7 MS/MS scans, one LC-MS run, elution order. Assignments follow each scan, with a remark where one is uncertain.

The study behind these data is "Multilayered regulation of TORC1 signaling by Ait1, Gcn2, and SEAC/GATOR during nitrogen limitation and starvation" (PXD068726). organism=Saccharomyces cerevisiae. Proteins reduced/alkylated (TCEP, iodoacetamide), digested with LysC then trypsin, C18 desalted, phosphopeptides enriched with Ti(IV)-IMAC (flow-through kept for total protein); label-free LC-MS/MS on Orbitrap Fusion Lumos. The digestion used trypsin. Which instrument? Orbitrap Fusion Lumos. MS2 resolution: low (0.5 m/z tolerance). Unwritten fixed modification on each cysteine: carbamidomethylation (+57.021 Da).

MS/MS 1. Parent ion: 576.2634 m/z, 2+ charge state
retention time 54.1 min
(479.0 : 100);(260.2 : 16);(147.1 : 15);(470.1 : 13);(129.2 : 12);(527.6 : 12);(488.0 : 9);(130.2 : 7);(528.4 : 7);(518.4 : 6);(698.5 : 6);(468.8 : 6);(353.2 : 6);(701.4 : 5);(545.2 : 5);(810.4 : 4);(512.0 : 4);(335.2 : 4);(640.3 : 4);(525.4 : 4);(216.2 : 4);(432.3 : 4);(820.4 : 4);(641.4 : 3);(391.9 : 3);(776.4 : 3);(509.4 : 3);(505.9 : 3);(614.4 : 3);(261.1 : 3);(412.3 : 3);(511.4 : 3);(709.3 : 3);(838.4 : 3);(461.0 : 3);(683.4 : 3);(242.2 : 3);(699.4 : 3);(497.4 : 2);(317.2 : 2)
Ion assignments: 129.2 y(1)-H2O; 147.1 y(1); 216.2 b(2); 242.2 y(2)-H2O; 260.2 y(2); 335.2 b(3)-H2O; 353.2 b(3); 412.3 a(4); 432.3 y(4); 468.8 y(8)^2; 509.4 b(5)-H3PO4; 527.6 parent-H3PO4^2; 528.4 y(5)-NH3; 614.4 y(6)-H3PO4; 701.4 y(7)-H3PO4; 838.4 y(8)-H3PO4
Proposed sequence: SQHSS(ph)IGDLK [low] or SQHS(ph)SIGDLK [very low]
Localization is not certain.
Organism: Saccharomyces cerevisiae

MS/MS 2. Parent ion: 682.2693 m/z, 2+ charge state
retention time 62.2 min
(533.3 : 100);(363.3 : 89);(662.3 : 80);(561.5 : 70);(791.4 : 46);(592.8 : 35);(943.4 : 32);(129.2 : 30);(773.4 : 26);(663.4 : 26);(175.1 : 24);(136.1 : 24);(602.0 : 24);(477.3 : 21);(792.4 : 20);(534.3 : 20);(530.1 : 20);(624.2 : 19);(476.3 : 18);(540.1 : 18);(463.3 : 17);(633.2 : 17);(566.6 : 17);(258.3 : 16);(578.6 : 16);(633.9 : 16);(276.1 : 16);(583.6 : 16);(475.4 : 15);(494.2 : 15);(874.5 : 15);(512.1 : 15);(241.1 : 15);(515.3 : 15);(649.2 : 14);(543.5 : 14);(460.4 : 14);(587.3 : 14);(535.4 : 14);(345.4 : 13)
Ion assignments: 175.1 y(1); 241.1 b(3)-H2O; 276.1 y(2); 363.3 y(3); 476.3 y(4); 515.3 y(5)-H2O; 533.3 y(5); 534.3 y(5) iso1; 561.5 y(10)-H3PO4^2; 662.3 y(6); 663.4 y(6) iso1; 773.4 y(7)-H2O; 791.4 y(7); 792.4 y(7) iso1
Proposed sequence: GSNS(ph)M(ox)EEGLSTR [fairly high] or GS(ph)NSM(ox)EEGLSTR [very low]
Localization is not certain.
PTMs: phosphorylation on S4 and oxidation on M5 | Organism: Saccharomyces cerevisiae

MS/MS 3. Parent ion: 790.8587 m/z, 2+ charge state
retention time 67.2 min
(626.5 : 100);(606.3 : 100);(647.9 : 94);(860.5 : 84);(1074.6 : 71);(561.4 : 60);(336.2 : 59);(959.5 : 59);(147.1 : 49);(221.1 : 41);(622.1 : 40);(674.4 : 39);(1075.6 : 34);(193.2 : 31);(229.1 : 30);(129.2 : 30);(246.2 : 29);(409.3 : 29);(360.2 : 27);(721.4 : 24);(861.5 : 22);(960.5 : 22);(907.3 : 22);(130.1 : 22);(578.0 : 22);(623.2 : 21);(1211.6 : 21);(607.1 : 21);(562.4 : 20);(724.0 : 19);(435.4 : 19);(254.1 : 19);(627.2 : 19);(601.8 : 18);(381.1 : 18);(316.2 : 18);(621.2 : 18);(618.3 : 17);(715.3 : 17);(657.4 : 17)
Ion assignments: 129.2 y(1)-H2O; 147.1 y(1); 246.2 y(2); 360.2 y(3); 409.3 b(4)-H3PO4; 561.4 y(5); 562.4 y(5) iso1; 606.3 y(11)^2; 622.1 b(5); 657.4 y(6)-NH3; 674.4 y(6); 721.4 b(6); 860.5 y(8); 861.5 y(8) iso1; 907.3 b(8); 959.5 y(9); 960.5 y(9) iso1; 1074.6 y(10); 1075.6 y(10) iso1; 1211.6 y(11)
Proposed sequence: ST(ph)THDVGEISNNVK [very low] or STT(ph)HDVGEISNNVK [very low] or S(ph)TTHDVGEISNNVK [very low]
Localization is not certain.
Organism: Saccharomyces cerevisiae

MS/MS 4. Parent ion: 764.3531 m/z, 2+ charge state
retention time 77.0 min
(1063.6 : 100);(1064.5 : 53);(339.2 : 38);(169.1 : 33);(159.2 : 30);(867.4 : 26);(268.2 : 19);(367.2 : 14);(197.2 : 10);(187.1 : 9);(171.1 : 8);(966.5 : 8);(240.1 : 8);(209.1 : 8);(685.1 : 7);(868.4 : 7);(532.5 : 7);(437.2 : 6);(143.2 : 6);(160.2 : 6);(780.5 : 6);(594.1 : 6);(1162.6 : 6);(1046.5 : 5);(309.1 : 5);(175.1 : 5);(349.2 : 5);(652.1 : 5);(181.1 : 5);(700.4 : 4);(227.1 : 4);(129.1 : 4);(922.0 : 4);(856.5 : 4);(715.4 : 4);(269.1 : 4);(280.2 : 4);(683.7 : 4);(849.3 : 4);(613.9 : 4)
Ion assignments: 171.1 b(2)-H3PO4; 175.1 y(1); 268.2 b(3)-H3PO4; 269.1 b(2); 367.2 b(4)-H3PO4; 437.2 a(4); 532.5 y(9)^2; 780.5 y(6); 867.4 y(7); 868.4 y(7) iso1; 966.5 y(8); 1046.5 y(9)-NH3; 1063.6 y(9); 1064.5 y(9) iso1; 1162.6 y(10)
Proposed sequence: ST(ph)PVPVSGEYQQR [medium] or S(ph)TPVPVSGEYQQR [very low]
Localization is not certain.
Organism: Saccharomyces cerevisiae

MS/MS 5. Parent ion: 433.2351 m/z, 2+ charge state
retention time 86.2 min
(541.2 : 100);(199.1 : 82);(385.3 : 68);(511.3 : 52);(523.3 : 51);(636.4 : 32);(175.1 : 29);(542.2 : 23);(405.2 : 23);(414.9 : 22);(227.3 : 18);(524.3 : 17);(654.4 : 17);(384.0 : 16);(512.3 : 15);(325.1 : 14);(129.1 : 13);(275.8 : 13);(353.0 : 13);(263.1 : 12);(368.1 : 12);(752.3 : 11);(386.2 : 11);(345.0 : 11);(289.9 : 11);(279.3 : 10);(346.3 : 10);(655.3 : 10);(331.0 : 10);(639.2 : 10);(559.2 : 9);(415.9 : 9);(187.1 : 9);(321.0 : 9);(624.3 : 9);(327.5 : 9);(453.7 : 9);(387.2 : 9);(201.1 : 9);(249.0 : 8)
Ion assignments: 175.1 y(1); 199.1 a(2); 227.3 b(2); 385.3 y(3); 386.2 y(3) iso1; 541.2 y(5)-H3PO4; 542.2 y(5)-H3PO4 iso1; 639.2 y(5); 654.4 y(6)-H3PO4; 752.3 y(6)
Proposed sequence: LLSS(ph)PLR [low] or LLS(ph)SPLR [very low]
Localization is not certain.
Organism: Saccharomyces cerevisiae

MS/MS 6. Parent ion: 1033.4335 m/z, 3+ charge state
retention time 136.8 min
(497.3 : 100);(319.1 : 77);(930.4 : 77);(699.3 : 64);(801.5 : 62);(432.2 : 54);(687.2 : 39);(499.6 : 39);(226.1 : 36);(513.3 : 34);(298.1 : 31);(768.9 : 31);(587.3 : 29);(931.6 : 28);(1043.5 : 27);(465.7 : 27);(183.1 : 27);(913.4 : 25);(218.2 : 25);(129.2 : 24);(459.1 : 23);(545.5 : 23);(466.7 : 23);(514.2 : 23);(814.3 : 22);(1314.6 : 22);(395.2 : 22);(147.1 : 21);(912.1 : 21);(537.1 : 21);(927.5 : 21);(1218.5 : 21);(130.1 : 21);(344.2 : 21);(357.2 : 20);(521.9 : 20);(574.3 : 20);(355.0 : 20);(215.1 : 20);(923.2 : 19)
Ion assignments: 129.2 y(1)-H2O; 147.1 y(1); 218.2 y(2); 298.1 b(2); 319.1 y(3); 344.2 b(5)^2; 432.2 y(4); 465.7 b(7)^2; 537.1 y(10)^2; 545.5 y(5); 574.3 b(4); 687.2 b(5); 801.5 b(6); 913.4 b(7)-NH3; 930.4 b(7); 931.6 b(7) iso1; 1043.5 b(8); 1218.5 y(12)-H3PO4; 1314.6 b(11)
Proposed sequence: HCLYLNELEAAEGS(ph)DDESGS(ph)ESILTAK [very low] or HCLYLNELEAAEGSDDES(ph)GS(ph)ESILTAK [very low] or HCLYLNELEAAEGS(ph)DDESGSES(ph)ILTAK [very low] or HCLYLNELEAAEGSDDES(ph)GSES(ph)ILTAK [very low]
Localization is not certain.

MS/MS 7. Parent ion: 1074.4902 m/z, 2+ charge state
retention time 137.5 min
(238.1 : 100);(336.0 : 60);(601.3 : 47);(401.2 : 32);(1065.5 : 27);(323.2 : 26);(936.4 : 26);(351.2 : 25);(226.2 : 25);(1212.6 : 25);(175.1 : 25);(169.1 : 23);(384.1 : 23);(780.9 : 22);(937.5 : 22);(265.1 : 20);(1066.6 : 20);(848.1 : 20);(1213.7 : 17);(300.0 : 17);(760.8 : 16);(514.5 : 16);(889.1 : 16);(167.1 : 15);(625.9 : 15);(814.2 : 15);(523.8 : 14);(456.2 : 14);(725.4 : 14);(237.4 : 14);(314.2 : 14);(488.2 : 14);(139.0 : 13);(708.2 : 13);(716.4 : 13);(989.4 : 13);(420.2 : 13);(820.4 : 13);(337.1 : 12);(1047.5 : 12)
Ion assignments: 167.1 b(2)-H3PO4; 175.1 y(1); 238.1 b(3)-H3PO4; 265.1 b(2); 336.0 b(3); 351.2 b(4)-H3PO4; 384.1 y(3)-NH3; 401.2 y(3); 601.3 y(5); 716.4 y(6); 725.4 b(8)-H3PO4; 936.4 b(9) or y(8); 1047.5 y(9)-H2O; 1212.6 y(10); 1213.7 y(10) iso1
Proposed sequence: S(ph)PAISSAELFEGYDSLPER [high]
PTMs: phosphorylation on S1 | Organism: Saccharomyces cerevisiae